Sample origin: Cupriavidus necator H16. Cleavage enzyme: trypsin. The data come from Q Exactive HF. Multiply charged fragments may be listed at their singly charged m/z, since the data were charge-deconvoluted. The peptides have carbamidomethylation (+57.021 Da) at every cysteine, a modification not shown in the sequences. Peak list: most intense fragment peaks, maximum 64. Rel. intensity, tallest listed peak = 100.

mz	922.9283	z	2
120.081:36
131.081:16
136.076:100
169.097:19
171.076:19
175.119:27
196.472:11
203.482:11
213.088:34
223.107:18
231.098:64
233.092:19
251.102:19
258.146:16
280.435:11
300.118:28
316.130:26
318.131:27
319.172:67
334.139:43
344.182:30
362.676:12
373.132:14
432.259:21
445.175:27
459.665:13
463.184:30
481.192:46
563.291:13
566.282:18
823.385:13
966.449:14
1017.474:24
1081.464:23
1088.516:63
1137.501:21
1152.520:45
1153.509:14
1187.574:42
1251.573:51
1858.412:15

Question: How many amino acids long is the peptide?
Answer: 16 residues.

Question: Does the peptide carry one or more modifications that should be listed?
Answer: Yes, namely oxidation on M10.

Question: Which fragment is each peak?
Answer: immonium Y at 136.076, y1+ at 175.119, int(TE-H2O) at 213.088, a2+ at 223.107, int(TE) at 231.098, b2-H2O+ at 233.092, b2+ at 251.102, int(LGS) at 258.146, int(STE-H2O) at 300.118, int(STE) at 318.131, y3+ at 319.172, b3-H2O+ at 334.139, int(TEI) at 344.182, y4+ at 432.259, b4-H2O+ at 463.184, b4+ at 481.192, y5+ at 563.291, y8+ at 966.449, y9-CH4SO+ at 1017.474, y9+ at 1081.464, y10-CH4SO+ at 1088.516, y10+ at 1152.520, y11-CH4SO+ at 1187.574, y11+ at 1251.573

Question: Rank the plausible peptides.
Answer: YSTEIVADQM[+15.9949]QMLGSR
Confidence: high